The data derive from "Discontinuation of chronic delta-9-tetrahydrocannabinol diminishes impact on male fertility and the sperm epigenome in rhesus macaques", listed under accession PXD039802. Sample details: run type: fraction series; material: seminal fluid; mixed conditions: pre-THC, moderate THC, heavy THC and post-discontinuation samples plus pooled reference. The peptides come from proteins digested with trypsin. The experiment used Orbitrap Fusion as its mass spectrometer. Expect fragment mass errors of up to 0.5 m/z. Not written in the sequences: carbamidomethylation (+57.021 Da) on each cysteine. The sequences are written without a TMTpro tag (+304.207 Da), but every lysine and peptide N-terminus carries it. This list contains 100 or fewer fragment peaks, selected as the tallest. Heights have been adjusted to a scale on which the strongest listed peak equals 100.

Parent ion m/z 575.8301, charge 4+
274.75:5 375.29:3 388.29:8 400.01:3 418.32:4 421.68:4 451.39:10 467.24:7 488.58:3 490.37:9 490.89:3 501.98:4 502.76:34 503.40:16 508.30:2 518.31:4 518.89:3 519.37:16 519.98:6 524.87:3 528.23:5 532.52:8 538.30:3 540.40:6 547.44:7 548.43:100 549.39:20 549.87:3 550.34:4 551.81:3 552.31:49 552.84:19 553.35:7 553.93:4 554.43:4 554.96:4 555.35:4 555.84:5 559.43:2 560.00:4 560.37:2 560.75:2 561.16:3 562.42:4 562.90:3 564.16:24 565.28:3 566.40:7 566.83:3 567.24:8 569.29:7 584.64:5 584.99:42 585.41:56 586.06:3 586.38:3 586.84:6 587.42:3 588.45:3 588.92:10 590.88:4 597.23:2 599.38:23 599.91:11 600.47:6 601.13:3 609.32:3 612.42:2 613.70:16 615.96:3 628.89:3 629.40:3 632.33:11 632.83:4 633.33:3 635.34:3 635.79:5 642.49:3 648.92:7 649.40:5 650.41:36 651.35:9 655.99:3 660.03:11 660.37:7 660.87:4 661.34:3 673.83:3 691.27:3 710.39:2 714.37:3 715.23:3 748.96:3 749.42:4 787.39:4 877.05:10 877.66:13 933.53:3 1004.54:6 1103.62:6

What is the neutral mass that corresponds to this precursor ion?
Applying (m/z − 1.00728) × 4 yields 2299.291 Da.

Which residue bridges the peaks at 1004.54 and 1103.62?
Observed difference: 99.08. Matching residue: valine (V). Residue mass: 99.07.

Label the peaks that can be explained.
y1+ +K = 451.39; y2+ +P = 548.43; y4++ +GK = 519.37; y5++ +C = 599.38; b1+ +L = 418.32; b6+ = 1004.54; b6++ = 502.76; b7+ +V = 1103.62; b7++ = 552.31; b8++ +C = 632.33; b10++ +GK = 877.05; y2+ M+1 = 549.39

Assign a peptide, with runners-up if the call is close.
LPECEAVCGKPK
Match confidence: 0.98

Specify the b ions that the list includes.
b1, b6, b7, b8 and b10.